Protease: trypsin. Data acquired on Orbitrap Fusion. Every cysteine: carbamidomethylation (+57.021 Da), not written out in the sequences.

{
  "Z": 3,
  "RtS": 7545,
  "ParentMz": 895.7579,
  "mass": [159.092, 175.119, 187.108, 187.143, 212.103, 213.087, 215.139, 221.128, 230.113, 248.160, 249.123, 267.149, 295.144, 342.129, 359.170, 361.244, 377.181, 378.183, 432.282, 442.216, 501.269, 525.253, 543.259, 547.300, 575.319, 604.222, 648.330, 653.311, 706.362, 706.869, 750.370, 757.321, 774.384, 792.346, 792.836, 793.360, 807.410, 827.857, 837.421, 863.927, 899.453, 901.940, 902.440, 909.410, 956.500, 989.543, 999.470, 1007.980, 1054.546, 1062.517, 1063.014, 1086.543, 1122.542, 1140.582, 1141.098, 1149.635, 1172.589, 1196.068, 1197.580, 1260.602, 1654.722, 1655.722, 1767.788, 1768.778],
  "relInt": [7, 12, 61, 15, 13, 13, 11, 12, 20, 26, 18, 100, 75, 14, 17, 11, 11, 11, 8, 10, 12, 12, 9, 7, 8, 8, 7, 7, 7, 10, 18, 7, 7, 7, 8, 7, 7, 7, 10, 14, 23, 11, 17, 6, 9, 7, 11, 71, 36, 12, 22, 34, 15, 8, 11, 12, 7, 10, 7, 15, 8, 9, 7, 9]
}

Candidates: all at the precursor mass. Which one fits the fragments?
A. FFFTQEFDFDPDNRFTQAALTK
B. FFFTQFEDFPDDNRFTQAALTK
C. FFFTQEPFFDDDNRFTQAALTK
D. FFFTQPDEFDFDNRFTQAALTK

Choose D, FFFTQPDEFDFDNRFTQAALTK. Match counts for b and y ions: 11 for A, 11 for B, 11 for C and 14 for D.

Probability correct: 99%
Assigned peaks: 248.160 (y2) | 361.244 (y3) | 432.282 (y4) | 1149.635 (y10) | 575.319 (y10 2+) | 706.362 (y12 2+) | 837.421 (y14 2+) | 901.940 (y15 2+) | 1007.980 (y17 2+) | 1122.542 (y19 2+) | 1196.068 (y20 2+) | 295.144 (b2) | 442.216 (b3) | 543.259 (b4) | 999.470 (y17-NH3 2+) | 1063.014 (y18-H2O 2+) | 1260.602 (y21-H2O 2+) | 525.253 (b4-H2O) | 653.311 (b5-H2O) | 750.370 (b6-H2O) | 267.149 (a2) | 187.143 (internal-LT-CO) | 212.103 (internal-TQ-H2O) | 213.087 (internal-PD) | 215.139 (internal-LT) | 221.128 (internal-FT-CO) | 230.113 (internal-TQ) | 249.123 (internal-FT) | 342.129 (internal-PDE) | 359.170 (internal-FTQ-H2O) | 377.181 (internal-FTQ) | 604.222 (internal-PDEFD) | 706.869 (y12 2+ M+1) | 902.440 (y15 2+ M+1)